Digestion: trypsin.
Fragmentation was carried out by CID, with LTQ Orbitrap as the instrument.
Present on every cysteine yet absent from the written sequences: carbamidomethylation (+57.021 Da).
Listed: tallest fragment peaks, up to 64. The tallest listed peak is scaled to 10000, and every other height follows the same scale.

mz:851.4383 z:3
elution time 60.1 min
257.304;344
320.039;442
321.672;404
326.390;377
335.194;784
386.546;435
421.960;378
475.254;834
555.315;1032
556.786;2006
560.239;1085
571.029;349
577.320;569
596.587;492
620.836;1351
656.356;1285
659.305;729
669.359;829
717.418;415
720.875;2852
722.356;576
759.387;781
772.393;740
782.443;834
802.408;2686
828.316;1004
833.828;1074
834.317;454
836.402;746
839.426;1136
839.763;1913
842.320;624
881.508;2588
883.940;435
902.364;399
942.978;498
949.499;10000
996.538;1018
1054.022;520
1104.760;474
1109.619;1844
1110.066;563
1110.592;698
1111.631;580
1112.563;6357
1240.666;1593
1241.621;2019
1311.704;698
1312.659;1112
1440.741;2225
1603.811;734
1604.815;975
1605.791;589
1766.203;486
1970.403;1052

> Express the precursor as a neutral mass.
Result 2551.293 Da; calc: (m/z − 1.00728) × 3.

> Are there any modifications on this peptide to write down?
No, none.

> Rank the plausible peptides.
IEIQNALVDLMAEYPFQEISTK
Confidence in the match: almost certain, 99%
Not ruled out: none close

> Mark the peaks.
335.194 = y3 | 475.254 = y8(2+) | 556.786 = y9(2+) | 577.320 = y5 | 669.359 = b6 | 722.356 = y12(2+) | 782.443 = b7 | 836.402 = y14(2+) | 881.508 = b8 | 949.499 = y8 | 996.538 = b9 | 1109.619 = b10 | 1112.563 = y9 | 1240.666 = b11 | 1241.621 = y10 | 1311.704 = b12 | 1312.659 = y11 | 1440.741 = b13 | 1603.811 = b14 | 1604.815 = b14 13C

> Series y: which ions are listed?
y3, y5, y8, y9, y10, y11, y12 and y14.

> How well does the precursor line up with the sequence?
A theoretical m/z of 851.4366 puts the error at +2.0 ppm.

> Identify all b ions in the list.
b6, b7, b8, b9, b10, b11, b12, b13 and b14.

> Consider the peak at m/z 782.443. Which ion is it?
Peak m/z 782.443 -> b7: the first 7 residues (IEIQNAL), charge 1+.